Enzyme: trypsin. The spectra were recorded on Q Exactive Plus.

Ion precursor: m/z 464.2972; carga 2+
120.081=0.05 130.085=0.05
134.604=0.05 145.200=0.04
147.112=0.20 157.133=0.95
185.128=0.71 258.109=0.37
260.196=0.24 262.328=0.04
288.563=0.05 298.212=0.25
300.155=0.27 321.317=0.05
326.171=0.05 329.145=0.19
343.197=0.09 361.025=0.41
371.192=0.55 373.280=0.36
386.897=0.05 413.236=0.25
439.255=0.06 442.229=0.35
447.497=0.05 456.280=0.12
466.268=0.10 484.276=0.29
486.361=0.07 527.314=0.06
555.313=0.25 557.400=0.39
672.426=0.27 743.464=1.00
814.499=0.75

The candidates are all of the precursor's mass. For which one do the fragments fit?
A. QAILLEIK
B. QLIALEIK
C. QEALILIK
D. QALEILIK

Answer: C
The b and y ion matches total 2 for A, 2 for B, 8 for C and 6 for D.

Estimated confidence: 99%
Annotated peaks: 130.085 [y1-NH3] | 147.112 [y1] | 258.109 [b2] | 260.196 [y2] | 298.212 [internal ALI] | 329.145 [b3] | 373.280 [y3] | 442.229 [b4] | 486.361 [y4] | 527.314 [a5] | 555.313 [b5]